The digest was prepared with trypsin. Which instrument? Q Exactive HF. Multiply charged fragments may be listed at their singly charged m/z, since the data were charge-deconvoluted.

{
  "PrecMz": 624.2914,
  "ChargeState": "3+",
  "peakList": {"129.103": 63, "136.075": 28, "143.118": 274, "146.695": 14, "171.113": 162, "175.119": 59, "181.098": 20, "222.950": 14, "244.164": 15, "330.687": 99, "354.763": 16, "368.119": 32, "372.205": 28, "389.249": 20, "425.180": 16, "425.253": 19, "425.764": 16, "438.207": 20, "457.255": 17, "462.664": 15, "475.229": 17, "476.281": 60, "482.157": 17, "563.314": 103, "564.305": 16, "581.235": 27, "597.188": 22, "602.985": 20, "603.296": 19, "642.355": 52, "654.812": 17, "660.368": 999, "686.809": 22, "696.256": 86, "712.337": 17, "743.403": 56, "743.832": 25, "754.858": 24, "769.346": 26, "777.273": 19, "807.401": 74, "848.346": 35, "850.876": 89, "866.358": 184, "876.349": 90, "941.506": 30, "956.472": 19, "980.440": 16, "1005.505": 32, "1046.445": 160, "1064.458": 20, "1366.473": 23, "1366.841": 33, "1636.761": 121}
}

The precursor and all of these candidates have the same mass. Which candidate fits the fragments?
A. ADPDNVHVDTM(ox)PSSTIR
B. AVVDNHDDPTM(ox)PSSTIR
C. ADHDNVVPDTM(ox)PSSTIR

B. b and y ion matches: 8 for A, 14 for B and 8 for C.

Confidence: 99%
Peak annotations:
| m/z | ion |
|---|---|
| 175.119 | y1 |
| 389.249 | y3 |
| 476.281 | y4 |
| 563.314 | y5 |
| 660.368 | y6 |
| 330.687 | y6²⁺ |
| 807.401 | y7 |
| 1005.505 | y9 |
| 686.809 | y12²⁺ |
| 743.832 | y13²⁺ |
| 850.876 | y15²⁺ |
| 171.113 | b2 |
| 866.358 | b8 |
| 1064.458 | b10 |
| 642.355 | y6-H2O |
| 743.403 | y7-CH4SO |
| 941.506 | y9-CH4SO |
| 654.812 | y12-CH4SO²⁺ |
| 1636.761 | y15-CH4SO |
| 848.346 | b8-H2O |
| 1046.445 | b10-H2O |
| 143.118 | a2 |
| 368.119 | internal HDD |